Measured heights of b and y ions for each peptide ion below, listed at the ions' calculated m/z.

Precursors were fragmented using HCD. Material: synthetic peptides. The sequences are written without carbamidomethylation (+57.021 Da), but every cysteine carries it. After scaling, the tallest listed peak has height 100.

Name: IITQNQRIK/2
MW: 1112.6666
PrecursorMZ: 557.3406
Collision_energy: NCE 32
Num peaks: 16
147.11 7 y1
227.18 22 b2
260.20 1 y2
328.22 4 b3
393.73 5 y6++
416.30 3 y3
427.75 1 b7++
444.26 58 y7++
500.80 26 y8++
544.36 5 y4
658.40 19 y5
786.46 17 y6
854.48 4 b7
887.51 100 y7
967.57 3 b8
1000.59 9 y8

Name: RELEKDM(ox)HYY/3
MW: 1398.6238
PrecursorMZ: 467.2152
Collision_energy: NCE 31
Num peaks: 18
182.08 21 y1
286.15 8 b2
328.69 1 b5++
345.14 22 y2
372.64 1 y5++
386.20 10 b6++
399.24 17 b3
436.68 3 y6++
459.72 2 b7++
528.25 100 b8++
557.75 1 y8++
609.78 17 b9++
629.24 3 y4
656.37 3 b5
744.27 5 y5
771.40 3 b6
872.36 1 y6
918.43 1 b7

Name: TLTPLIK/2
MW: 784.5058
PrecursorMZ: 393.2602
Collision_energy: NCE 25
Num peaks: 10
147.11 11 y1
215.14 40 b2
235.67 2 y4++
260.20 8 y2
286.19 2 y5++
316.19 5 b3
373.28 4 y3
470.33 30 y4
571.38 100 y5
684.47 11 y6